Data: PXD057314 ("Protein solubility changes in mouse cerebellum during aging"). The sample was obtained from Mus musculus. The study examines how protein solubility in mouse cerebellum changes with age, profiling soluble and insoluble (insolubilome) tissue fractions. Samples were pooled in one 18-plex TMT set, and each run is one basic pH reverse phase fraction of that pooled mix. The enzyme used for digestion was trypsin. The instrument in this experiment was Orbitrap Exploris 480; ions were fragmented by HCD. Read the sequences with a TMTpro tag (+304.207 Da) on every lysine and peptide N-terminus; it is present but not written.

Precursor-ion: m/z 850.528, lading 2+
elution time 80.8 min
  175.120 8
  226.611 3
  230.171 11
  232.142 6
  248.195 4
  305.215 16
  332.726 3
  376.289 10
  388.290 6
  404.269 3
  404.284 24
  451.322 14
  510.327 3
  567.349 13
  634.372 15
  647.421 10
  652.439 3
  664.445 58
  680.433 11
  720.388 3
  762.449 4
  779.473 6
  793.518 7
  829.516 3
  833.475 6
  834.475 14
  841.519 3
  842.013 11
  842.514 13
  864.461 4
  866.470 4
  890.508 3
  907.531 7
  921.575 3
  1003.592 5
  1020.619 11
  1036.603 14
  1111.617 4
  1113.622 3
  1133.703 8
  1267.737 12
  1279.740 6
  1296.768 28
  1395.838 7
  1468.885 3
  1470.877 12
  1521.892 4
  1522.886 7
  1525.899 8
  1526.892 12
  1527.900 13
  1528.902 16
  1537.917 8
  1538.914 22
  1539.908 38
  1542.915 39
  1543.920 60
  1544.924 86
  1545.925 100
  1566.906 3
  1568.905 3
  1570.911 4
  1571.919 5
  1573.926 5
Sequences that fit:
* VYLLQDGRK (very high, 99%)
Formula: C65[13C]14H132N16[15N]4O20; Monoisotopic mass: 1699.0278 Da; Cleavages seen: 7 of 8; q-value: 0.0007; Taxon: Mus musculus; Measured neutral mass: 1699.041 Da
Ion assignments: 305.215 cleaved tag; 376.289 a1; 404.284 b1; 451.322 y1; 567.349 b2; 647.421 y3-17; 652.439 a3; 664.445 y3; 680.433 b3; 762.449 y4-17; 779.473 y4; 793.518 b4; 841.519 parent-18(2+); 842.013 parent-17(2+); 842.514 parent-17(2+)+i; 890.508 y5-17; 907.531 y5; 921.575 b5; 1003.592 y6-17; 1020.619 y6; 1036.603 b6; 1133.703 y7; 1279.740 y8-17; 1296.768 y8